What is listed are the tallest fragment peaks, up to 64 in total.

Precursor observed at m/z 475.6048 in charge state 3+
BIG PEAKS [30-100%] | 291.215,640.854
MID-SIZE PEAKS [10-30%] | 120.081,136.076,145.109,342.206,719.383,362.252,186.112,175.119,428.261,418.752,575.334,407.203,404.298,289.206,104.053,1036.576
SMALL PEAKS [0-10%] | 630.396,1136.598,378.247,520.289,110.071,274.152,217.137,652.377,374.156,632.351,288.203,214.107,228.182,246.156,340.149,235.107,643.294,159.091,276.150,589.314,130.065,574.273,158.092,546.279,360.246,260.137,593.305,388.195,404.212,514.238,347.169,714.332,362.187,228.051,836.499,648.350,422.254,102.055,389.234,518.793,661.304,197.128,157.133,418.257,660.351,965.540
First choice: [+144.1021]-MIFVGTSVGTIR
Confidence: 90%
Lower-ranked matches: none
Modifications: an iTRAQ 4-plex tag on the N-terminus | Precursor error: -3.7 ppm | Share of listed intensity explained: 20% | Cleavages seen: 4 of 11 | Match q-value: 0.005 | Source protein: Cilia- and flagella-associated protein 57 (Cfap57, Q9D180) | Species: Mus musculus | Observed mass: 1423.793 Da | Residues whose order the peaks leave open: F3-T10
Ions assigned: 120.081 is imm F, 145.109 is tag ion, 175.119 is y1, 428.261 is y4-H2O, 575.334 is y11++, 104.053 is imm M, 288.203 is y2, 276.150 is b1, 158.092 is y1-NH3, 389.234 is b2, 518.793 is y10++

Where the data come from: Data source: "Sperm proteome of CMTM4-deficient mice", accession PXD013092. The sample was taken from Mus musculus. Recorded for this sample: material: sperm; itraq mix: Cmtm4 knockout and wild type. Proteins were subjected to digestion with trypsin. Spectra were acquired on Q Exactive.